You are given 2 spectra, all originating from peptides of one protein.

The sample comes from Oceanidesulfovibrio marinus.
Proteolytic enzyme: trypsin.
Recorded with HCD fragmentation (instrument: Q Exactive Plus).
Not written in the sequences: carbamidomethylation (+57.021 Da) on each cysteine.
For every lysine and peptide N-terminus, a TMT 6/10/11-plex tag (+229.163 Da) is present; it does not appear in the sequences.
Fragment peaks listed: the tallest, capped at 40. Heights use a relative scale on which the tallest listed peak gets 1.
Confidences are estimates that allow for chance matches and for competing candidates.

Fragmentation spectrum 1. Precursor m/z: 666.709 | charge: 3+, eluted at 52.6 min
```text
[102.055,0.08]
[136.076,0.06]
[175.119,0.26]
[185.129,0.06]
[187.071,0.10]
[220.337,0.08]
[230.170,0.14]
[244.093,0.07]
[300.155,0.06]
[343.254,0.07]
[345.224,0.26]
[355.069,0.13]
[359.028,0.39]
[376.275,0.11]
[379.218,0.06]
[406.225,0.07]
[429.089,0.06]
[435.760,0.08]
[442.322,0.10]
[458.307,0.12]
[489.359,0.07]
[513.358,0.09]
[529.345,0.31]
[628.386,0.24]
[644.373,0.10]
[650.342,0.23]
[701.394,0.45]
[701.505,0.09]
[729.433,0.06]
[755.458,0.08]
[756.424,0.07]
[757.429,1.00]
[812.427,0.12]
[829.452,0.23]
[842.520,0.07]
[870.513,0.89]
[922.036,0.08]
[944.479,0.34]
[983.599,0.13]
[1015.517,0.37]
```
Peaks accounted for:
  102.055 imm. E
  175.119 y1
  185.129 int LA
  187.071 int AD
  230.170 whole tag
  244.093 int DQ
  300.155 int LAD
  343.254 b1
  345.224 y3
  442.322 b2
  458.307 y4
  513.358 b3
  529.345 y5
  628.386 b4
  644.373 y6
  701.394 y7
  729.433 a5
  757.429 b5
  812.427 y8-NH3
  829.452 y8
  842.520 a6
  870.513 b6
  944.479 y9
  983.599 b7
  1015.517 y10
Hits:
* LVADELLADQGN(+0.98)ALGIR (prob. 99%)

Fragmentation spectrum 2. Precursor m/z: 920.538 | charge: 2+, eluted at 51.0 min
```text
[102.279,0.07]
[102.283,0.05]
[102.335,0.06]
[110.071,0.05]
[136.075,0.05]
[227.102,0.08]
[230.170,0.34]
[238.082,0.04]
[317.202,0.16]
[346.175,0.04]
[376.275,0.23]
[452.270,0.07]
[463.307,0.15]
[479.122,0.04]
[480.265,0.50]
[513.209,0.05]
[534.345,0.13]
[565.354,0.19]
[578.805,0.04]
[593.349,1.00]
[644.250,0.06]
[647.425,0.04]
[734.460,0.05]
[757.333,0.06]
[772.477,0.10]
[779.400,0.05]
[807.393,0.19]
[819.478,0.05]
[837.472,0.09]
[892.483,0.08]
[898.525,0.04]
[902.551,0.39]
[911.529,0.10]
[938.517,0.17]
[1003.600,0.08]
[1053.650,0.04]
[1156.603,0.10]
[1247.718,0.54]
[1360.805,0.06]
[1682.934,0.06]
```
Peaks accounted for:
  136.075 imm. Y
  230.170 whole tag
  317.202 b1
  346.175 int PFT
  376.275 y1
  452.270 a2
  463.307 y2
  480.265 b2
  534.345 y3
  565.354 a3
  593.349 b3
  647.425 y4
  734.460 y5
  837.472 b5
  902.551 y7
  911.529 p-H2O 2+
  938.517 b6
  1003.600 y8
  1247.718 y10
  1360.805 y11
Hits:
* SYLPFTPASLASK (prob. 99%)

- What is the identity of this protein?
  Periplasmic chaperone PpiD (DQK91_00200, A0A6P1ZM27).

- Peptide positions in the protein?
  LVADELLADQGNALGIR (90-106), SYLPFTPASLASK (230-242).

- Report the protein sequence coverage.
  5% coverage, from 30 of 630 residues.